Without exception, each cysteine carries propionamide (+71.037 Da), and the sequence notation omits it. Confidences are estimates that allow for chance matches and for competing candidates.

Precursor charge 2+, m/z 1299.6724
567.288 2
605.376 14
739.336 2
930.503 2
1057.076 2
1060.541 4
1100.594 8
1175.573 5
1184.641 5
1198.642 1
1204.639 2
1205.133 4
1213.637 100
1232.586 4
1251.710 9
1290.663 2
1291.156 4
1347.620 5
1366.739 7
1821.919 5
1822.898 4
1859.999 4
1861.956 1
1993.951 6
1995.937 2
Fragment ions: int(PESPR) (567.288) | y5 (605.376) | b7 (739.336) | y17^2 (930.503) | y19^2 (1057.076) | y20^2 (1100.594) | y22-18^2 (1204.639) | y22-17^2 (1205.133) | y22^2 (1213.637) | b12 (1232.586) | y11 (1251.710) | precursor-18^2 (1290.663) | precursor-17^2 (1291.156) | b13 (1347.620) | y12 (1366.739) | y17 (1859.999) | b19 (1993.951)
Ranked matches:
- GDPESPRPPALDDAFSILDLFLGR (strong, 90%)
Formula: C117H180N30O37; Calculated mass: 2597.3126 Da; Precursor mass error: +6.8 ppm; Matched intensity: 87%; Backbone bonds with an ion: 7 of 23; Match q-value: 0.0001; Species: Homo sapiens; Observed mass: 2597.330 Da

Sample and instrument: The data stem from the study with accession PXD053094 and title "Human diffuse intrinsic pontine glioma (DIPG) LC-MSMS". Organism(s): Homo sapiens. Peptides were produced with trypsin as the protease. Instrument: Q Exactive HF, HCD.